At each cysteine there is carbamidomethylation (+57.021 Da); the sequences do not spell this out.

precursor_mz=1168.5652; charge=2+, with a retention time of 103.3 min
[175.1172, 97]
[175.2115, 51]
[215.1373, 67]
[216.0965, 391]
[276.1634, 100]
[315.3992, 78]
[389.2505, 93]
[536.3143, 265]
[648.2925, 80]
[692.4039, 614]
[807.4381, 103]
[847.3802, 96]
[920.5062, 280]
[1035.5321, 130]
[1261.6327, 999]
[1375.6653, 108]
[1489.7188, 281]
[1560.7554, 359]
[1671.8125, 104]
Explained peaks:
* 175.12 = y1 +R
* 276.16 = y2 +T
* 389.25 = y3 +I
* 536.31 = y4 +F
* 692.40 = y6 +GV
* 807.44 = y7 +D
* 920.51 = y8 +L
* 1035.53 = y9 +D
* 1261.63 = y11 +PE
* 1375.67 = y12 +N
* 1489.72 = y13 +N
* 1560.76 = y14 +A
* 216.10 = b2 +TN
* 648.29 = b6
* 847.38 = b8 +QA
* 215.14 = internal-IT
Interpretation: TNIDGFQANNPEDLDGVFITR [99%]
Modifications: none | Share of listed intensity explained: 95% | Bonds covered: 14 of 20 | Precursor neutral mass: 2335.116 Da | Order taken from the database: T1-N2, I3-F6, P11-E12, G16-V17

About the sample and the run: The peptides come from proteins digested with trypsin. Data acquired on Q Exactive.